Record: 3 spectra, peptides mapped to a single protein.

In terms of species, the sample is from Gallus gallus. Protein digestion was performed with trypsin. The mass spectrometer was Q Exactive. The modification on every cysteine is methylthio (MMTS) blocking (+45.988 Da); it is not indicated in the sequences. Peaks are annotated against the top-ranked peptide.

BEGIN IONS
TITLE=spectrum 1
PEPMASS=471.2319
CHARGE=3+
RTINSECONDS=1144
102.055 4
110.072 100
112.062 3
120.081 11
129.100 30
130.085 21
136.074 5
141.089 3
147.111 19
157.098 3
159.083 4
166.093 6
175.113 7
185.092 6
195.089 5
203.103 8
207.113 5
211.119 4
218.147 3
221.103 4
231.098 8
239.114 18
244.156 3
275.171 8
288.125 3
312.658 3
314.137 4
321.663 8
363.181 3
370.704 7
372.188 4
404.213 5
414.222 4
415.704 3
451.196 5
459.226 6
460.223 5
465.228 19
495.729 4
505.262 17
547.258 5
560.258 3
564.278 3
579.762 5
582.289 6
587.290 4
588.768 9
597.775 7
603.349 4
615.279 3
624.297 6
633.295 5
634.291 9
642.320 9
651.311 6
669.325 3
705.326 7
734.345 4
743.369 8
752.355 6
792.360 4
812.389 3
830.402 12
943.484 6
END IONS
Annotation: 147.111 y(1) +K, 218.147 y(2) +A, 275.171 y(3) +G, 404.213 y(4) +E, 505.262 y(5) +T, 642.320 y(6) +H, 321.663 y(6)^2, 743.369 y(7) +T, 372.188 y(7)^2, 830.402 y(8) +S, 415.704 y(8)^2, 943.484 y(9) +L, 587.290 y(11)^2 +TE, 239.114 b(2) +HT, 582.289 b(5) +TEL, 669.325 b(6) +S, 597.775 b(11)^2, 633.295 b(12)^2 +A, 130.085 y(1)-NH3, 312.658 y(6)-H2O^2, 363.181 y(7)-H2O^2, 812.389 y(8)-H2O, 221.103 b(2)-H2O, 451.196 b(4)-H2O, 564.278 b(5)-H2O, 651.311 b(6)-H2O, 752.355 b(7)-H2O, 560.258 b(10)-H2O^2, 588.768 b(11)-H2O^2, 211.119 a(2), 465.228 p-H2O^3, 185.092 int TT-H2O, 203.103 int TT, 231.098 int TE, 102.055 immonium E, 110.072 immonium H
Best match: HTTELSTHTEGAK
Estimated probability: 0.99

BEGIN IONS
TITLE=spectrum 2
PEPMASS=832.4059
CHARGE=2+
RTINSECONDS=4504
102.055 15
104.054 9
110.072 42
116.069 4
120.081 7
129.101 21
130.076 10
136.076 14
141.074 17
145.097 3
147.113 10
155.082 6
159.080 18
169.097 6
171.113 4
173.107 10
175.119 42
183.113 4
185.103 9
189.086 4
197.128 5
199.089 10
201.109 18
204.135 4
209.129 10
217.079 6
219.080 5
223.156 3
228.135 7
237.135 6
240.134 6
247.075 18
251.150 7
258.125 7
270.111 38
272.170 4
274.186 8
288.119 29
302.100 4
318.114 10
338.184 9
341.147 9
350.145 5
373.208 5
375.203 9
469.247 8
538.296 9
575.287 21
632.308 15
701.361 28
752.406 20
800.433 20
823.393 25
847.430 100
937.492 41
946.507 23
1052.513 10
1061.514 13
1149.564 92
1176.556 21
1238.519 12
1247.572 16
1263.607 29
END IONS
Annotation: 175.119 y(1) +R, 338.184 y(2) +Y, 538.296 y(4) +SI, 701.361 y(5) +Y, 800.433 y(6) +V, 937.492 y(7) +H, 469.247 y(7)^2, 1052.513 y(8) +D, 1149.564 y(9) +P, 575.287 y(9)^2, 1263.607 y(10) +N, 632.308 y(10)^2, 288.119 b(3) +ASE, 270.111 b(3)-H2O, 823.393 p-H2O^2, 228.135 int LN, 237.135 int HV, 350.145 int PDH, 102.055 immonium E, 110.072 immonium H, 136.076 immonium Y
Best match: ASELNPDHVYSIYR
Estimated probability: 0.99

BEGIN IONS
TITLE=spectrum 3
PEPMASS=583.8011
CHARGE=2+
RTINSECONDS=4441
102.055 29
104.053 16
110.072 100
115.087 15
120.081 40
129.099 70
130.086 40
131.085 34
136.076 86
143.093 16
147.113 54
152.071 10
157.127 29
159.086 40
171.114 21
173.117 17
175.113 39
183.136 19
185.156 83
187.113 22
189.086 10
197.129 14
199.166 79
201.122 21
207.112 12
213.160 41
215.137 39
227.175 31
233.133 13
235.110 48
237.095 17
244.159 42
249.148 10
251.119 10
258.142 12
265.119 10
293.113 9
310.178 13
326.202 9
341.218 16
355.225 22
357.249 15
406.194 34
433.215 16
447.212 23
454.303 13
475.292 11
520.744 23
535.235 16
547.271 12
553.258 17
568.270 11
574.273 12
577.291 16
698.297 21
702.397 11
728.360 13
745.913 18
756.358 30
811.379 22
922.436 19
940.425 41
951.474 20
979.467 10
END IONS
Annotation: 147.113 y(1) +K, 406.194 y(4) +SGD, 535.235 y(5) +E, 698.297 y(6) +Y, 811.379 y(7) +L, 940.425 y(8) +E, 227.175 b(2) +LL, 130.086 y(1)-NH3, 102.055 immonium E, 136.076 immonium Y
Best match: LLELYESGDK
Estimated probability: 0.99

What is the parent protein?
SKI3 subunit of superkiller complex (TTC37, E1C576).